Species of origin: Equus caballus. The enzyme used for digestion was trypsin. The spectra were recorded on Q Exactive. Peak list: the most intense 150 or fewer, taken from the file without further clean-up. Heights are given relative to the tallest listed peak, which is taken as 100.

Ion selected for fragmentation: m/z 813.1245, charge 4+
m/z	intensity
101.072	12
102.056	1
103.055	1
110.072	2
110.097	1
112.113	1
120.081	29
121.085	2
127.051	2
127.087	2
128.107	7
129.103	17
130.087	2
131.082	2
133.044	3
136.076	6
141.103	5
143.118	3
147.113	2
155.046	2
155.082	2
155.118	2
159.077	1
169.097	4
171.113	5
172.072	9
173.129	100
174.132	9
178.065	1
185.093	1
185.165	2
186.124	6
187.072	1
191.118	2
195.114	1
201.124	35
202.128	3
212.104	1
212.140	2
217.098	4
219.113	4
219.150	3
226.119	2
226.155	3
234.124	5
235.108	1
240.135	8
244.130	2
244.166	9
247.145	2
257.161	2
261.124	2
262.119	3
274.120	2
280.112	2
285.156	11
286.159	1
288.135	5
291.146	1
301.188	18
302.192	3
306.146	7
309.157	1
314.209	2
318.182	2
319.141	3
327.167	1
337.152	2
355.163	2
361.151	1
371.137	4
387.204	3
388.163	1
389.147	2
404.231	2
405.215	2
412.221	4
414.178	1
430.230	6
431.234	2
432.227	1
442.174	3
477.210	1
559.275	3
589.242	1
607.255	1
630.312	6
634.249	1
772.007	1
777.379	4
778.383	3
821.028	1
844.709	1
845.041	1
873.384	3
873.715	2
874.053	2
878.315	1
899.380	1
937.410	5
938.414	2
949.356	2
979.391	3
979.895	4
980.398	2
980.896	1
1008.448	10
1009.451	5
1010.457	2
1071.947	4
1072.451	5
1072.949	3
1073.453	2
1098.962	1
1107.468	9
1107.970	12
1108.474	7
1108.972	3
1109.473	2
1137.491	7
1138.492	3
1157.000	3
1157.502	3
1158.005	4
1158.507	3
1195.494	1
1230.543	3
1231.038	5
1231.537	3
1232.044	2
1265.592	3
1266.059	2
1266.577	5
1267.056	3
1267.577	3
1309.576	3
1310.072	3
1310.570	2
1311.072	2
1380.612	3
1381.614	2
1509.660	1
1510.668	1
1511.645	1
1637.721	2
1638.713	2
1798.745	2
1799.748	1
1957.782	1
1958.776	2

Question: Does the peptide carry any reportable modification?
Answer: Yes. Present: carbamidomethylation on K12, carbamidomethylation on C13, carbamidomethylation on C14 and carbamidomethylation on C22.

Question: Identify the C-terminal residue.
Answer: K, lysine.

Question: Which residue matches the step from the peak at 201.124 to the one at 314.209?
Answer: The peaks are 113.085 apart, matching leucine or isoleucine (L/I) with residue mass 113.084.

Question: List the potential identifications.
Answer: TVLGNFSAFVAK[+57.0215]C[+57.0215]C[+57.0215]GAEDKEAC[+57.0215]FAEEGPK, probability 90%

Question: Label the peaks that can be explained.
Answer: 102.056 E immonium; 120.081 F immonium; 121.085 F immonium isotope; 127.087 GP-CO internal; 129.103 y1-H2O; 130.087 y1-NH3; 131.082 SA-CO internal; 133.044 C(cam) immonium; 143.118 LG-CO internal; 147.113 y1; 155.082 GP internal; 159.077 SA internal; 171.113 LG internal; 172.072 GN internal; 173.129 a2; 174.132 a2 isotope; 187.072 EG internal; 191.118 AF-CO internal; 201.124 b2; 202.128 b2 isotope; 217.098 FS-H2O internal; 219.113 AF internal; 219.150 FV-CO internal; 226.155 y2-H2O; 234.124 NF-CO internal; 235.108 FS internal; 244.130 DK internal; 244.166 y2; 247.145 FV internal; 257.161 AK[+57.0215] internal; 262.119 NF internal; 285.156 LGN internal; 286.159 LGN internal isotope; 288.135 FSA-H2O internal; 301.188 y3; 302.192 y3 isotope; 306.146 FSA internal; 314.209 b3; 318.182 AFV internal; 319.141 GNF internal; 405.215 SAFV internal; 412.221 y4-H2O; 430.230 y4; 431.234 y4 isotope; 432.227 LGNF internal; 559.275 y5; 630.312 y6; 777.379 y7; 778.383 y7 isotope; 873.384 y23+++; 873.715 y23+++ isotope; 874.053 y23+++ 2nd isotope; 899.380 y16++; 937.410 y8; 938.414 y8 isotope; 979.391 y17++; 979.895 y17++ isotope; 980.398 y17++ 2nd isotope; 980.896 y17++ 3rd isotope; 1008.448 y9; 1009.451 y9 isotope; 1010.457 y9 2nd isotope; 1071.947 y18++; 1072.451 y18++ isotope; 1072.949 y18++ 2nd isotope; 1073.453 y18++ 3rd isotope; 1098.962 y19-NH3++; 1107.468 y19++; 1107.970 y19++ isotope; 1108.474 y19++ 2nd isotope; 1108.972 y19++ 3rd isotope; 1137.491 y10; 1138.492 y10 isotope; 1157.000 y20++; 1157.502 y20++ isotope; 1158.005 y20++ 2nd isotope; 1158.507 y20++ 3rd isotope; 1230.543 y21++; 1231.038 y21++ isotope; 1231.537 y21++ 2nd isotope; 1232.044 y21++ 3rd isotope; 1265.592 y11; 1266.059 y22++; 1309.576 y23++; 1310.072 y23++ isotope; 1310.570 y23++ 2nd isotope; 1311.072 y23++ 3rd isotope; 1380.612 y12; 1381.614 y12 isotope; 1509.660 y13; 1510.668 y13 isotope; 1637.721 y15; 1638.713 y15 isotope; 1957.782 y17; 1958.776 y17 isotope

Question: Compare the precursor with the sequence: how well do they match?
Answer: The expected m/z is 813.1217, making the error +3.5 ppm.

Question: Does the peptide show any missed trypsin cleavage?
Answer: 1 in total, after K19.